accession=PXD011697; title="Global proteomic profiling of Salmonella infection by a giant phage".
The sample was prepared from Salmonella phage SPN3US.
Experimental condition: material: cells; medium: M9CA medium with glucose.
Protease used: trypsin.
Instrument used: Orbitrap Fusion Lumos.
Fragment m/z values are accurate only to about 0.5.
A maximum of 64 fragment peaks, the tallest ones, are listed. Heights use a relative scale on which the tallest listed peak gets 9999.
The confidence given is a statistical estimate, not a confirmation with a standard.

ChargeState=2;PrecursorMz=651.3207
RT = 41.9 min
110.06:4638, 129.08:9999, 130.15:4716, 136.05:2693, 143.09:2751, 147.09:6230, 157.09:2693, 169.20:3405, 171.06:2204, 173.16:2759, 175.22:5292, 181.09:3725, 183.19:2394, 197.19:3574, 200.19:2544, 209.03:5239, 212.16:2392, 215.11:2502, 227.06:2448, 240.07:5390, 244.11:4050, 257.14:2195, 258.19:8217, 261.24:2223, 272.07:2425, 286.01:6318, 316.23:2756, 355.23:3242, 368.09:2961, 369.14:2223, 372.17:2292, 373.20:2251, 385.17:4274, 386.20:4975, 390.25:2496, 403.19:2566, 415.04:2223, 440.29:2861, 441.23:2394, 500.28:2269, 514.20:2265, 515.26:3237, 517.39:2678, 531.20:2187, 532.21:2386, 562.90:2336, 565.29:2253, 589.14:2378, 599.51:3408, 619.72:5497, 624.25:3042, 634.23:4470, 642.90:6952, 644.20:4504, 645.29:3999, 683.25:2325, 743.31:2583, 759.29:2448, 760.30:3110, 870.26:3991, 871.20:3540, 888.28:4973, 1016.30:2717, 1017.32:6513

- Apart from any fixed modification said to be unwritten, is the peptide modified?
  No.

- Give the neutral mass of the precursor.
  The neutral mass is 1300.627 Da, from (m/z − 1.00728) × 2.

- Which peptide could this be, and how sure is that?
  {"DGIEQDLQQQK": "99%"}

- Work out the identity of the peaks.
  129.08 -> y(1)-H2O | 147.09 -> y(1) | 173.16 -> b(2) | 257.14 -> y(2)-H2O | 258.19 -> a(3) | 286.01 -> b(3) | 385.17 -> y(3)-H2O | 403.19 -> y(3) | 415.04 -> b(4) | 514.20 -> y(4)-NH3 | 531.20 -> y(4) | 565.29 -> y(9) 2+ | 644.20 -> y(5) | 759.29 -> y(6) | 1016.30 -> y(8)

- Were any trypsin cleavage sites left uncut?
  No.

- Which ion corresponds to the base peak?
  The peak at m/z 129.08 is the ion y(1)-H2O, which here means the last residue (K), charge 1+ after loss of water.

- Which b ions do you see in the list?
  b2, b3 and b4.